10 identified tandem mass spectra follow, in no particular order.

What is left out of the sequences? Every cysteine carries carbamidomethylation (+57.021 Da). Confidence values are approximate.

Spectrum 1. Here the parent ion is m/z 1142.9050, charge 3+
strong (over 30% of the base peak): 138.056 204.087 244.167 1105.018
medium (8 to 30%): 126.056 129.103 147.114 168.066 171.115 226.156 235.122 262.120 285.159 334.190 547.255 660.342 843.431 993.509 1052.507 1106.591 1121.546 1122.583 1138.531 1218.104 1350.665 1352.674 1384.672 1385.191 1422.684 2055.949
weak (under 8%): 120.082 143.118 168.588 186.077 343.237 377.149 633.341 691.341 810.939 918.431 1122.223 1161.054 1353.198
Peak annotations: y1 +K (147.11) | y2 +P (244.17) | y3 +V (343.24) | y10 (1052.51) | y22(2+) (1161.05) | b2 +GI (171.12) | b3 +N (285.16) | b5 +FD (547.26) | b6 +L (660.34) | b9 +PHV (993.51) | b10 +I (1106.59) | b12 +ED (1350.67) | y1-18 (129.10) | y2-18 (226.16) | a2 (143.12) | int. PHV (334.19) | int. NFD (377.15) | int. PGIEHV (633.34) | int. PHVIED (691.34) | imm(F) (120.08)
Best candidate: GINFDLPHVIEDAPSHPGIEHVGGDM[Oxidation]FVSVPK
Probability correct: 90%
Also possible: -

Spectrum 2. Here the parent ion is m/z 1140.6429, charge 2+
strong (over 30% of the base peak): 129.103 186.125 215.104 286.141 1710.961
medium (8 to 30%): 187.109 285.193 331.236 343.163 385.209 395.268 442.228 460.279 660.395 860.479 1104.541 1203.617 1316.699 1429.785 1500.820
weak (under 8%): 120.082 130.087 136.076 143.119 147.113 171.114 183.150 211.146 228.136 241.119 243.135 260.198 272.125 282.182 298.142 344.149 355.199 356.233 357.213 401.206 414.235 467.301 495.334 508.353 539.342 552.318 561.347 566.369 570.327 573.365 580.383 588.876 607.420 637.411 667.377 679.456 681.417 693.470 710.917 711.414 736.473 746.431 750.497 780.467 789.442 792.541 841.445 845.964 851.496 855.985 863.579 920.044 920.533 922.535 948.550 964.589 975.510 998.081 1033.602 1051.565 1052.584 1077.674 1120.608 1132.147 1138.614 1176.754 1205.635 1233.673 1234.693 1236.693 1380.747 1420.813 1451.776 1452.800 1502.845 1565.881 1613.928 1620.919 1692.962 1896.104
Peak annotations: y1 +K (147.11) | y2 +I (260.20) | y3 +A (331.24) | y4 +E (460.28) | y5 +I (573.37) | y6 +S (660.40) | y7 +E (789.44) | y8 +A (860.48) | y9 +D (975.51) | y10 +E (1104.54) | y11 +V (1203.62) | y12 +I (1316.70) | y13 +L (1429.79) | y14 +A (1500.82) | y15 +I (1613.93) | y16 +P (1710.96) | y16(2+) (855.99) | y17(2+) +K (920.04) | y18 +G (1896.10) | y18(2+) (948.55) | y19(2+) +V (998.08) | y20(2+) +A (1033.60) | b2 +DV (215.10) | b3 +A (286.14) | b4 +V (385.21) | b5 +G (442.23) | b6 +K (570.33) | b7 +P (667.38) | b8 +I (780.47) | b9 +A (851.50) | b10 +L (964.59) | b11 +I (1077.67) | b11(2+) (539.34) | b12 +V (1176.75) | b12(2+) (588.88) | b14 +ED (1420.81) | b14(2+) (710.92) | b15(2+) +A (746.43) | b16 +E (1620.92) | y1-18 (129.10) | y1-17 (130.09) | y16-18 (1692.96) | b6-18 (552.32) | b17-17(2+) (845.96) | a2 (187.11) | a4 (357.21) | a5 (414.24) | precursor-17(2+) (1132.15) | int. VA-28 (143.12) | int. VA (171.11) | int. PI-28 (183.15) | int. GK (186.13) | int. PI (211.15) | int. AVG (228.14) | int. IE (243.14) | int. PIA (282.18) | int. VGK (285.19) | int. VED (344.15) | int. AVGK (356.23) | int. PIAL (395.27) | int. AESI (401.21) | int. PIALI (508.35) | int. PIALIV (607.42) | b14(2+)+i (711.41)
Best candidate: DVAVGKPIALIVEDAESIEAIK
Probability correct: 99%
Also possible: -

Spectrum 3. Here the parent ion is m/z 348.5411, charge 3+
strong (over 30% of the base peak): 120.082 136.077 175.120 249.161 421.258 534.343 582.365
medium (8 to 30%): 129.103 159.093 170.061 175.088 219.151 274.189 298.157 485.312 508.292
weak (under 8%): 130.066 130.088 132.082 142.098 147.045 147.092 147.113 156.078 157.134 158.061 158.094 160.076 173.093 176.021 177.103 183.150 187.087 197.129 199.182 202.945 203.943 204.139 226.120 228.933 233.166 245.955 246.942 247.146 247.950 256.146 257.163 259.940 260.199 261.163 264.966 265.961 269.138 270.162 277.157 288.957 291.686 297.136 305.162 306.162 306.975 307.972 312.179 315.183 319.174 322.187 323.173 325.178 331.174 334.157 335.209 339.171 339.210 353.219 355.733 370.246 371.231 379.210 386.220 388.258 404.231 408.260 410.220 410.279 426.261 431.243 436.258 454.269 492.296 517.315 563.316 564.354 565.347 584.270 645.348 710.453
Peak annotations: y1 +K (147.11) | y2 +L (260.20) | y3 +Q (388.26) | y4 +P (485.31) | y5 +P (582.37) | y5(2+) (291.69) | y6(2+) +K (355.73) | b2 +FW (334.16) | y1-18 (129.10) | y1-17 (130.09) | y3-18 (370.25) | y3-17 (371.23) | a2 (306.16) | int. PPQ (323.17) | int. PPQL (436.26) | imm(F) (120.08) | imm(W) (159.09)
Best candidate: FWKPPQLK
Probability correct: 99%
Also possible: -

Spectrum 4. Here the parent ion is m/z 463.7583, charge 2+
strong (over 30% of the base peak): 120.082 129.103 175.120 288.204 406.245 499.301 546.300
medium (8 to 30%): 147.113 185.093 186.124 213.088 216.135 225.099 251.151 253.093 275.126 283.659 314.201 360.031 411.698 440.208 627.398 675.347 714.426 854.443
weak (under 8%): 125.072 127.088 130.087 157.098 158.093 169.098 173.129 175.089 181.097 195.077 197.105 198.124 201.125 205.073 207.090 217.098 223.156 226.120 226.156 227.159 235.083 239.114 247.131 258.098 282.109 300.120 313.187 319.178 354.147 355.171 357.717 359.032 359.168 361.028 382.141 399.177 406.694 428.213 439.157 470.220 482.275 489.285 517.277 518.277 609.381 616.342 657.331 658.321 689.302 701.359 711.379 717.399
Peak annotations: y1 +R (175.12) | y4 +PQV (499.30) | y5 +K (627.40) | y5(2+) (314.20) | y6 +S (714.43) | y6(2+) (357.72) | y7(2+) +P (406.25) | b2 +DP (213.09) | b3 +S (300.12) | b4 +K (428.21) | y1-17 (158.09) | y4-17 (482.28) | b2-18 (195.08) | b3-18 (282.11) | a2 (185.09) | int. PSK (313.19)
Best candidate: DPSKPQVR
Probability correct: 99%
Also possible: -

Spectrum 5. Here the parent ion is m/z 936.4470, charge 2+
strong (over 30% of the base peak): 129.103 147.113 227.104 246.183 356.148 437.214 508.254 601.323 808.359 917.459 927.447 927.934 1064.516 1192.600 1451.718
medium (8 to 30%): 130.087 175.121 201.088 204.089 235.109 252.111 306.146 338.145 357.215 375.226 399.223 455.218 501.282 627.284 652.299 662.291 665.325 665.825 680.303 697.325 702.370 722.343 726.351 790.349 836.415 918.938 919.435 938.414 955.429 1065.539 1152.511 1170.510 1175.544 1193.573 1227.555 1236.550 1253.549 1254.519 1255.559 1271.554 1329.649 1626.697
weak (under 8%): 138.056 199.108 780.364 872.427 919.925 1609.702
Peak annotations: y1 +K (147.11) | y2 +V (246.18) | y3 +E (375.23) | y5 +PE (601.32) | y6 +T (702.37) | y8 +TN (917.46) | y9 +F (1064.52) | y10 +Q (1192.60) | y11 +H (1329.65) | y11(2+) (665.33) | y12(2+) +N (722.34) | y14(2+) +LD (836.42) | b2 +EA (201.09) | b6 (680.30) | b7 +Q (808.36) | b8 +F (955.43) | b10 +TN (1170.51) | b11 +T (1271.55) | b14 +PEE (1626.70) | y1-18 (129.10) | y1-17 (130.09) | y3-18 (357.22) | y10-17 (1175.54) | b6-18 (662.29) | b7-18 (790.35) | b8-17 (938.41) | b10-18 (1152.51) | b11-18 (1253.55) | b11-17 (1254.52) | b11-18(2+) (627.28) | b14-17 (1609.70) | a7 (780.36) | precursor-18(2+) (927.45) | precursor-17(2+) (927.93) | int. TP (199.11) | int. PE (227.10) | int. NH (252.11) | int. PEE (356.15) | int. PEEV (455.22) | y11(2+)+i (665.83)
Best candidate: EALDNHQFTNTPEEVK
Probability correct: 99%
Also possible: -

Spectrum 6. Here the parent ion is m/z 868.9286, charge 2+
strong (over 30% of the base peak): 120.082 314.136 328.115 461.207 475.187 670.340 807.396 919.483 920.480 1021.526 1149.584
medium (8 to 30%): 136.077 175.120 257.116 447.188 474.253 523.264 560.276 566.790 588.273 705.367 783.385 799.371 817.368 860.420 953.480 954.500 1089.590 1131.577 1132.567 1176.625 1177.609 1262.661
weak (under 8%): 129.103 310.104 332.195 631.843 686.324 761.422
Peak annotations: y1 +R (175.12) | y4 +NSF (523.26) | y5 +F (670.34) | y6 +H (807.40) | y7 +L (920.48) | y8 +T (1021.53) | y9 +Q (1149.58) | y10 +L (1262.66) | y10(2+) (631.84) | y11(2+) +F (705.37) | b3 +[Gln->pyro-Glu]-QSE (328.12) | b4 +F (475.19) | b5 +L (588.27) | b7 +QT (817.37) | y9-18 (1131.58) | y9-17 (1132.57) | y9-17(2+) (566.79) | b3-18 (310.10) | b7-18 (799.37) | a4 (447.19) | a5 (560.28) | precursor-17(2+) (860.42) | imm(F) (120.08)
Best candidate: [Gln->pyro-Glu]-QSEFLQTLHFNSFR
Probability correct: 99%
Also possible: -

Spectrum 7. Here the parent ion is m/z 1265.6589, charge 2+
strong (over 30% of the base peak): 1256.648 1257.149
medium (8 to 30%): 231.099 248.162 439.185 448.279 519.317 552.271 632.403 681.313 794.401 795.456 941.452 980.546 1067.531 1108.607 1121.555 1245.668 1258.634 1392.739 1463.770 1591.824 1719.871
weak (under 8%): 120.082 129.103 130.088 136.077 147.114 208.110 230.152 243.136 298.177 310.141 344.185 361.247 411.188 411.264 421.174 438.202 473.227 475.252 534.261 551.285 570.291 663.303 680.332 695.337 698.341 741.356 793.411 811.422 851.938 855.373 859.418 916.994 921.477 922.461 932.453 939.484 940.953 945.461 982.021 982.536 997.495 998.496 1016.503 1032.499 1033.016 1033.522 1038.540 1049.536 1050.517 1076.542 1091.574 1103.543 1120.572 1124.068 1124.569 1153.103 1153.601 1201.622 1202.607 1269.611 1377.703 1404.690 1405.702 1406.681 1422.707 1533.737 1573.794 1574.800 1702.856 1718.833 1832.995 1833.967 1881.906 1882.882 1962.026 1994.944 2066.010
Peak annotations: y1 +K (147.11) | y2 +T (248.16) | y3 +I (361.25) | y4 +S (448.28) | y5 +A (519.32) | y6 +I (632.40) | y7 +Y (795.46) | y9 +GQ (980.55) | y10 +Q (1108.61) | y11 +H (1245.67) | y12 +F (1392.74) | y13 +A (1463.77) | y14 +Q (1591.82) | y15 +Q (1719.87) | y16 +L (1833.00) | y16(2+) (916.99) | y17 +E (1962.03) | y20(2+) +TEL (1153.10) | y21(2+) +P (1201.62) | b6 (698.34) | b7 +L (811.42) | b8 +Q (939.48) | b9 +Q (1067.53) | b12 +AFH (1422.71) | y1-18 (129.10) | y1-17 (130.09) | y2-18 (230.15) | y10-17 (1091.57) | y14-17 (1574.80) | y15-17 (1702.86) | y15-17(2+) (851.94) | b2-18 (208.11) | b3-17 (310.14) | b4-18 (438.20) | b4-17 (439.19) | b5-18 (551.29) | b5-17 (552.27) | b6-18 (680.33) | b6-17 (681.31) | b7-18 (793.41) | b7-17 (794.40) | b8-18 (921.48) | b8-17 (922.46) | b9-18 (1049.54) | b9-17 (1050.52) | b10-18 (1120.57) | b10-17 (1121.56) | b12-18 (1404.69) | b12-17 (1405.70) | b13-17 (1533.74) | b15-17 (1718.83) | b15-18(2+) (859.42) | b16-17 (1881.91) | b16-18(2+) (940.95) | b16-17(2+) (941.45) | b17-18(2+) (997.50) | b18-17 (2066.01) | b18-18(2+) (1033.02) | b18-17(2+) (1033.52) | b19-18(2+) (1076.54) | precursor-18(2+) (1256.65) | precursor-17(2+) (1257.15) | int. TE (231.10) | int. EL (243.14) | int. TEL (344.19) | int. TELE (473.23) | imm(F) (120.08) | imm(Y) (136.08) | y20(2+)+i (1153.60)
Best candidate: QPTELELQQAFHQGQYIASITK
Probability correct: 99%
Also possible: -

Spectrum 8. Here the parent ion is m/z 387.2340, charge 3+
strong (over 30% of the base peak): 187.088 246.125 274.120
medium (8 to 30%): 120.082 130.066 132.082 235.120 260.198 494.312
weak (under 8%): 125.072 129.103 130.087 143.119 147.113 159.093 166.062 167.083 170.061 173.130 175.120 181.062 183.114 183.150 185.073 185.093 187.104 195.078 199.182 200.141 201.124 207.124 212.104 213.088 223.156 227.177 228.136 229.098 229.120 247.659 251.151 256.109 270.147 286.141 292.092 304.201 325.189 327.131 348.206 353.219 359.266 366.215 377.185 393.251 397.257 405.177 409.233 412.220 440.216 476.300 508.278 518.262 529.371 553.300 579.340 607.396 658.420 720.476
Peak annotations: y1 +K (147.11) | y2 +L (260.20) | y3 +H (397.26) | y4 +P (494.31) | y4(2+) (247.66) | y5 +L (607.40) | y5(2+) (304.20) | y6 +L (720.48) | b2 +DP (213.09) | b3 +N (327.13) | b4 +L (440.22) | b5 +L (553.30) | y1-18 (129.10) | y1-17 (130.09) | y4-18 (476.30) | b2-18 (195.08) | a2 (185.09) | a4 (412.22)
Best candidate: DPNLLLPHLK
Probability correct: 99%
Also possible: -

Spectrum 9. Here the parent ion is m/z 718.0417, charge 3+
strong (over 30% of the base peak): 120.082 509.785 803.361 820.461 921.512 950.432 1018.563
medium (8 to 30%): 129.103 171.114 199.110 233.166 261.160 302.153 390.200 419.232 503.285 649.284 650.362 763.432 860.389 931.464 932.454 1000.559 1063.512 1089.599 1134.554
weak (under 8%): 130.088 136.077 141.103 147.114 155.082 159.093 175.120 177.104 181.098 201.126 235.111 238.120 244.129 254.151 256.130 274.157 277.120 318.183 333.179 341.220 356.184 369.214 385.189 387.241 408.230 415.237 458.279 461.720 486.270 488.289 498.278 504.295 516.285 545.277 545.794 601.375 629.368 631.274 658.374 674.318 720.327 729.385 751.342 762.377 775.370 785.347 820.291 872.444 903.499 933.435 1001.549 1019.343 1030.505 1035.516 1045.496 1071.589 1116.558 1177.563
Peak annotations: y1 +K (147.11) | y3 +GE (333.18) | y4 +G (390.20) | y5 +L (503.29) | y7 +LF (763.43) | y8 +G (820.46) | y9 +T (921.51) | y10 +P (1018.56) | y10(2+) (509.79) | y11 +A (1089.60) | b2 +KD (244.13) | b5 +FEE (649.28) | b7 +PG (803.36) | b8 +F (950.43) | b9 +L (1063.51) | b10 +A (1134.55) | y1-18 (129.10) | y1-17 (130.09) | y9-18 (903.50) | y10-18 (1000.56) | y11-18 (1071.59) | b5-18 (631.27) | b7-18 (785.35) | b9-18 (1045.50) | a7 (775.37) | a9 (1035.52) | int. PG (155.08) | int. GL (171.11) | int. PT-18 (181.10) | int. PT (199.11) | int. FL-28 (233.17) | int. PTG-18 (238.12) | int. PTG (256.13) | int. FL (261.16) | int. FE (277.12) | int. PGF (302.15) | int. GFL (318.18) | int. PTGL (369.21) | int. PGFL (415.24) | int. TGLF (419.23) | int. PGFLA (486.27) | int. PTGLF (516.29) | int. PTGLFL (629.37) | imm(F) (120.08)
Best candidate: KDFEEPGFLAPTGLFLGGEK
Probability correct: 99%
Also possible: -

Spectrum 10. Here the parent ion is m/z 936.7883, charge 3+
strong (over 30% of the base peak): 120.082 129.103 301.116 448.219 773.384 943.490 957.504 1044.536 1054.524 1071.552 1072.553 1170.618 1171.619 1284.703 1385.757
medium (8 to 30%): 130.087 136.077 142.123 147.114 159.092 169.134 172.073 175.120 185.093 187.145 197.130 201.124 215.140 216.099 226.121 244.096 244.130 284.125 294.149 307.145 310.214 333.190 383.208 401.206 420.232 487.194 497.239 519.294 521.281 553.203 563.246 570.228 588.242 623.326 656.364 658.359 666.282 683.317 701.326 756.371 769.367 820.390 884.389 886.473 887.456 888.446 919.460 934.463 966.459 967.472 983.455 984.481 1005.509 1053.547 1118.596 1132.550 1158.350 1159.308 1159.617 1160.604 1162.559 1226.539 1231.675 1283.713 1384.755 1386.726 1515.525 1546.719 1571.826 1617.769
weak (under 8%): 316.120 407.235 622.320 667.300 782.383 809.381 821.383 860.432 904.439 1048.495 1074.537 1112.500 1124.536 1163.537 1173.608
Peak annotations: y1 +K (147.11) | y2 +C (307.15) | y3 +L (420.23) | y4 +V (519.29) | y5 +H (656.36) | y7 +GF (860.43) | y8 +P (957.50) | y9 +S (1044.54) | y13 (1546.72) | y14 +A (1617.77) | y14(2+) (809.38) | y18(2+) (966.46) | b2 +LT (215.14) | y1-18 (129.10) | y1-17 (130.09) | b2-18 (197.13) | b3-18 (310.21) | b11-18 (1074.54) | a2 (187.15) | imm(F) (120.08)
Best candidate: LTLSFDEASAGVACNLDSPGFHVLCK
Probability correct: 90%
Also possible: -

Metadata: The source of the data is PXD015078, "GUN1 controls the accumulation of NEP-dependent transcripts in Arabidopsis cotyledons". The sample comes from Arabidopsis thaliana. Proteolysis was carried out with trypsin. Measurements were performed with Q Exactive as the instrument.